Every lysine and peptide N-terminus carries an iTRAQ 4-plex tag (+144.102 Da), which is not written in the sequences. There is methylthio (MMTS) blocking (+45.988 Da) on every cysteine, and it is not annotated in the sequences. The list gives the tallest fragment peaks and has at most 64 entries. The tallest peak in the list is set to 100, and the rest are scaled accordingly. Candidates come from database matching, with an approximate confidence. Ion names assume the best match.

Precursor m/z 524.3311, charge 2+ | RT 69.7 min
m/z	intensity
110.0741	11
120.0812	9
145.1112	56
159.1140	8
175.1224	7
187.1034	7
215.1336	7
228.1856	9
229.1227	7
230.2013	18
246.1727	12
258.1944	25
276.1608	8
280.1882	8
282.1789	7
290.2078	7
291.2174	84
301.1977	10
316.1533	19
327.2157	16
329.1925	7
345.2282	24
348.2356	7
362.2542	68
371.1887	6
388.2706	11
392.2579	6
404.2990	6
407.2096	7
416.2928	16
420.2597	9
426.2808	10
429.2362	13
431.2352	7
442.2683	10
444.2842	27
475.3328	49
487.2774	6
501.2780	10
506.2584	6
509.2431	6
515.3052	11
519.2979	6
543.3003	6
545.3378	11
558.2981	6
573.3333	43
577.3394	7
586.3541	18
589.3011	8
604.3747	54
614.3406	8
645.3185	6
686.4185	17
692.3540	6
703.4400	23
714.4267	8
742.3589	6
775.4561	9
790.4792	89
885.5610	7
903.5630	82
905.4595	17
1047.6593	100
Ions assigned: 291.2174 y1 +K | 362.2542 y2 +A | 475.3328 y3 +L | 604.3747 y4 +E | 703.4400 y5 +V | 790.4792 y6 +S | 258.1944 b1 +L | 345.2282 b2 +S | 573.3333 b4 +VE | 686.4185 b5 +L | 327.2157 b2-H2O | 426.2808 b3-H2O | 230.2013 a1 | 416.2928 a3 | 545.3378 a4 | 1047.6593 p | 429.2362 int(SVEL)
ID: LSVELAK
Confidence: confident
Modifications: only the fixed ones
Elemental formula: C42[13C]6H86N10[15N]2O13
Calculated monoisotopic mass: 1046.6579 Da
Matched intensity: 55%
Cleavages seen: 6 of 6
Protein's organism: Acidithiobacillus ferrooxidans
Neutral mass: 1046.648 Da
Stretches of unproven order: none

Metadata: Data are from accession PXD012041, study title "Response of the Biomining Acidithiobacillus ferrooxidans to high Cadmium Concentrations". Taxonomy: Acidithiobacillus ferrooxidans ATCC 53993. Sample conditions: strain: ATCC 53993; material: cells; itraq mix: control (114), adapted to 100 mM CdSO4 (115), 60 min shock in 75 mM CdSO4 (116). For digestion, trypsin was used. Instrument = TripleTOF 5600.